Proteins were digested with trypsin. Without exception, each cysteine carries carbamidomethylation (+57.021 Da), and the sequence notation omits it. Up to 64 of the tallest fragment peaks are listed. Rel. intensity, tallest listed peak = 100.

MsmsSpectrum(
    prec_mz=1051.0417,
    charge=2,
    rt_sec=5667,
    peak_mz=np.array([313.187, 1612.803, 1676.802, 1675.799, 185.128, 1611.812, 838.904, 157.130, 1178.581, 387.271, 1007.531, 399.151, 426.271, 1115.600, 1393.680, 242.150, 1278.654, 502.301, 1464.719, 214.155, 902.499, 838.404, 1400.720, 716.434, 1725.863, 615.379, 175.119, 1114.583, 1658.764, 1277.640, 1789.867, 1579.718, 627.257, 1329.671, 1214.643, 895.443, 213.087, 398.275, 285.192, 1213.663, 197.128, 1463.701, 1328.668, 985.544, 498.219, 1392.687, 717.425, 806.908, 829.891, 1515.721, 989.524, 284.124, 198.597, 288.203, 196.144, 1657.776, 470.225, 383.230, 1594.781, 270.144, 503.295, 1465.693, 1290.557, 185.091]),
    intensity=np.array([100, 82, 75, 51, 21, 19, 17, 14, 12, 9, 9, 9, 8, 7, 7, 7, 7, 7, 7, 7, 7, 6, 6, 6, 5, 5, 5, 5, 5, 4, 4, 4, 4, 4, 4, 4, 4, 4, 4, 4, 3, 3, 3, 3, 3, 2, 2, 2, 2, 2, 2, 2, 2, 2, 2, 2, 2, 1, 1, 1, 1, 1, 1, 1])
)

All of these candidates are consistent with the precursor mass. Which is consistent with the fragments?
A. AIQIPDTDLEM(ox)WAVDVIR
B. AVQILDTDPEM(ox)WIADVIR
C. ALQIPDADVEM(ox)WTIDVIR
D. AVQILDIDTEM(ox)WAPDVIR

Final answer: C, ALQIPDADVEM(ox)WTIDVIR. Matched b and y fragment ions: 10 for A, 4 for B, 16 for C and 4 for D.

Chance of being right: 0.90
Fragment assignments:
175.119	y1
288.203	y2
387.271	y3
502.301	y4
615.379	y5
716.434	y6
902.499	y7
1178.581	y9
1277.640	y10
1392.687	y11
1463.701	y12
1675.799	y14
838.404	y14^2
185.128	b2
313.187	b3
426.271	b4
985.544	y8-CH4SO
1114.583	y9-CH4SO
1213.663	y10-CH4SO
1657.776	y14-H2O
1658.764	y14-NH3
829.891	y14-NH3^2
285.192	a3
398.275	a4
185.091	int. PD-CO
213.087	int. PD
214.155	int. LQ-CO
242.150	int. LQ
284.124	int. PDA
399.151	int. PDAD
498.219	int. PDADV
627.257	int. PDADVE
1676.802	y14 iso1